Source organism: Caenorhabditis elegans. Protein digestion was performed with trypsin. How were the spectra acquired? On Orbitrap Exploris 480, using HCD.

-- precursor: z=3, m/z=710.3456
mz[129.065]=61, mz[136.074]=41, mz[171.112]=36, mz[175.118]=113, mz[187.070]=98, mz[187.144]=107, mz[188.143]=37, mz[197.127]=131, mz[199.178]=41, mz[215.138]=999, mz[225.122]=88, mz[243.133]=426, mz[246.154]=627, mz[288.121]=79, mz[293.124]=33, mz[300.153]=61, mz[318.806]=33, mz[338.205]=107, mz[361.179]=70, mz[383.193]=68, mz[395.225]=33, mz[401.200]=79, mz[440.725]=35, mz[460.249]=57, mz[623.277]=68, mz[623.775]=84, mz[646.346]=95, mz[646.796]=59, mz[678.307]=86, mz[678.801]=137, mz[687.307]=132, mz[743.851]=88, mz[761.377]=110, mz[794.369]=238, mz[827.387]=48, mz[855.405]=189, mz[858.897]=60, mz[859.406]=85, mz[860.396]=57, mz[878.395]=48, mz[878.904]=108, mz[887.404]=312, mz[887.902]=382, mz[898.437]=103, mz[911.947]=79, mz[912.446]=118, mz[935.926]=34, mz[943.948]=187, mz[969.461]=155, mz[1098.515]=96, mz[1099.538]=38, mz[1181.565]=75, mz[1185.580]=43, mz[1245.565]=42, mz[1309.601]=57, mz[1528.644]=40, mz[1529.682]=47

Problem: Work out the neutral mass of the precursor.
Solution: The expression (m/z − 1.00728) × 3 evaluates to 2128.015 Da.

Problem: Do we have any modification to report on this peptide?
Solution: Modified: yes (oxidation on M9).

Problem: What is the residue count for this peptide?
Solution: Number of residues: 19.

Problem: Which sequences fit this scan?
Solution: EILGETIQM[Oxidation]EAHDSVVDAR (99%)

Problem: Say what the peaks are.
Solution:
171.112	LG internal
175.118	y1
187.070	GE internal
215.138	a2
225.122	b2-H2O
243.133	b2
246.154	y2
300.153	LGE internal
338.205	b3-H2O
361.179	y3
395.225	b4-H2O
401.200	LGET internal
460.249	y4
623.277	y11²⁺
623.775	y11²⁺ 13C
646.346	y6
678.307	y12-H2O²⁺
678.801	y12-NH3²⁺
687.307	y12²⁺
743.851	y13²⁺
761.377	y7
794.369	y14²⁺
855.405	y16-CH4SO²⁺
858.897	y15²⁺
859.406	y15²⁺ 13C
878.395	y16-H2O²⁺
878.904	y16-NH3²⁺
887.404	y16²⁺
887.902	y16²⁺ 13C
898.437	y8
911.947	y17-CH4SO²⁺
912.446	y17-CH4SO²⁺ 13C
943.948	y17²⁺
969.461	y9
1098.515	y10
1245.565	y11
1309.601	y12-CH4SO

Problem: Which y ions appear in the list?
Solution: y1, y2, y3, y4, y6, y7, y8, y9, y10, y11, y12, y13, y14, y15, y16 and y17.

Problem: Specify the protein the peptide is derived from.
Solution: PolyA-specific ribonuclease subunit panl-2 (panl-2, P53015), residues 1050 to 1068.

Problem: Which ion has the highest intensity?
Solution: Identity of m/z 215.138: a2 - the first 2 residues (EI), charge 1+, minus CO.